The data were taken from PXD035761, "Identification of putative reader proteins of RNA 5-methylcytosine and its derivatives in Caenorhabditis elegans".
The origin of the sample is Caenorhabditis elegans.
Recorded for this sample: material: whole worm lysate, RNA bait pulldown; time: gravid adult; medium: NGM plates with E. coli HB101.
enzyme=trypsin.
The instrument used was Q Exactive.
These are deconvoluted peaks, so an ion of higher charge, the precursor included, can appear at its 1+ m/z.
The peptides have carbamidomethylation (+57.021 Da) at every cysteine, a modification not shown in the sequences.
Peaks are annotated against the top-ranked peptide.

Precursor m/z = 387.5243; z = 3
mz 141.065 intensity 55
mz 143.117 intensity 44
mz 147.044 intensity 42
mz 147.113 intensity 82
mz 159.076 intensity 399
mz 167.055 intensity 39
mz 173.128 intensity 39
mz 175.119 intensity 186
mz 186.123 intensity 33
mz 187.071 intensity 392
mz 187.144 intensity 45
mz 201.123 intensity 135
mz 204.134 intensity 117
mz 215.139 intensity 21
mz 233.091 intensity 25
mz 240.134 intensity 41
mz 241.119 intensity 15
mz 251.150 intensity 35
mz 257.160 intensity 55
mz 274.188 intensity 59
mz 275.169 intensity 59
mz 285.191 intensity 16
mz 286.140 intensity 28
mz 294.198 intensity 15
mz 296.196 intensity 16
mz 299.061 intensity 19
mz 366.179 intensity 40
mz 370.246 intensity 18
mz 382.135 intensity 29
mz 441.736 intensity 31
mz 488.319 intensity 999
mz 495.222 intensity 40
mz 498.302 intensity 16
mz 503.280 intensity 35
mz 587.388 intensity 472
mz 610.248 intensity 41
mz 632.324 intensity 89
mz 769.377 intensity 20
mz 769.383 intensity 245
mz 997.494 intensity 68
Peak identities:
147.113 → y1
186.123 → y2-H2O
204.134 → y2
257.160 → y3-H2O
275.169 → y3
370.246 → y4-H2O
441.736 → y8^2
503.280 → y5
632.324 → y6
769.383 → y7
997.494 → y9
Rank 1: YDLHEDLAGK, high, 99%
Monoisotopic mass: 1159.5510 Da
Error: +0.1 ppm
Explained intensity: 20%
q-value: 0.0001